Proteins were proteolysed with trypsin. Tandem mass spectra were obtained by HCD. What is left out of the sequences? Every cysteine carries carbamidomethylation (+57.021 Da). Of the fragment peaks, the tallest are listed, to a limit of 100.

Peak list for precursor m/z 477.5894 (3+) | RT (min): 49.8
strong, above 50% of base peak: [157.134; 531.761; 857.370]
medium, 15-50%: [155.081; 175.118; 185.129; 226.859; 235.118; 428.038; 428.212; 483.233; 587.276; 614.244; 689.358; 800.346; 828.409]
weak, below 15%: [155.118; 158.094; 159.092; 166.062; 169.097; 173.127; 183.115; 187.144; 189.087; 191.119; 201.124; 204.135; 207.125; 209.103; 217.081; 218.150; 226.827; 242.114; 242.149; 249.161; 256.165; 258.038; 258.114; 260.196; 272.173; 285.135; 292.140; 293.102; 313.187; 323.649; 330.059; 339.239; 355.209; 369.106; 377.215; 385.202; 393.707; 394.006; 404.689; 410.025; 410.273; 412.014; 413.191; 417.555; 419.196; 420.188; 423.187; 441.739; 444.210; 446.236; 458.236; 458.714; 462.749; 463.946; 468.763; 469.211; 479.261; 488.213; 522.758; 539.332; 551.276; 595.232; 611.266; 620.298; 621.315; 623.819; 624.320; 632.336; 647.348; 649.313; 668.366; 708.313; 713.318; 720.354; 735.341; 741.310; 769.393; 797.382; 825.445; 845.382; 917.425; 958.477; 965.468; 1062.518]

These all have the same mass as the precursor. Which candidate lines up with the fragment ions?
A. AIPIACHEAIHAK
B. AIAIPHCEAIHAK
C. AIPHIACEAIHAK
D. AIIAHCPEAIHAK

Choice B (AIAIPHCEAIHAK). Per candidate, the matched b and y ions number 8 for A, 12 for B, 7 for C and 8 for D.

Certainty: very high
Annotation:
218.150  y2 +AK
355.209  y3 +H
539.332  y5 +AI
668.366  y6 +E
828.409  y7 +C
965.468  y8 +H
483.233  y8^2
1062.518  y9 +P
531.761  y9^2
623.819  y11^2 +AI
185.129  b2 +AI
256.165  b3 +A
201.124  y2-NH3
522.758  y9-H2O^2
157.134  a2
595.232  PHCEA internal
708.313  PHCEAI internal